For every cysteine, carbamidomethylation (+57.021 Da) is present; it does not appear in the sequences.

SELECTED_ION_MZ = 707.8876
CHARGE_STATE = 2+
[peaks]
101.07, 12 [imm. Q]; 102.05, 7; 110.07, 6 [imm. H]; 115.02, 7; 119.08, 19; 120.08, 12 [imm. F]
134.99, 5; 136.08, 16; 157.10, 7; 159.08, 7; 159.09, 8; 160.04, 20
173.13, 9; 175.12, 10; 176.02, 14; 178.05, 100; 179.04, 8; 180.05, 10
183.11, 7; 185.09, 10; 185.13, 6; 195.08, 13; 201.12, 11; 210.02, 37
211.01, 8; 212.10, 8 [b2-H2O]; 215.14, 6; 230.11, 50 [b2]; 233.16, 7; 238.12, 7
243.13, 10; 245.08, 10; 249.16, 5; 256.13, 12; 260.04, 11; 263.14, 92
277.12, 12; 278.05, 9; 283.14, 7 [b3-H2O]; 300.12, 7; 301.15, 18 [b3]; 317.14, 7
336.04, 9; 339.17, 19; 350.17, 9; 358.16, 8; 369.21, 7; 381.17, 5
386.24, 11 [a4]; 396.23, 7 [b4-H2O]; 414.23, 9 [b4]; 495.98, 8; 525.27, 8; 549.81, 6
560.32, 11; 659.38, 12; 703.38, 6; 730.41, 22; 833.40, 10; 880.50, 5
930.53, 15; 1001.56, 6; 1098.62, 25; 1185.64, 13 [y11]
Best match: TQALDFIALHASK
P(correct): 90%
Not ruled out: none
Calculated mass: 1413.7616 Da
Matched intensity: 17%
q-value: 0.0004
Protein match: Speckle-type BTB/POZ protein family member 2 (Spopfm2, Q3UTC4)
Position in protein: 309-321
Species: Mus musculus
Measured neutral mass: 1413.761 Da
Stretches of unproven order: T1-Q2, D5-K13

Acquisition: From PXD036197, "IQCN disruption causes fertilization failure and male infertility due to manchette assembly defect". The analysed material came from Mus musculus. Sample conditions: strain: C57BL/6J; material: testis; time: 8 weeks of age; extract: calmodulin immunoprecipitation eluate. The protease used was trypsin. Note that the instrument was Q Exactive HF. Fragment peaks have been charge-reduced to 1+ wherever their charge could be determined.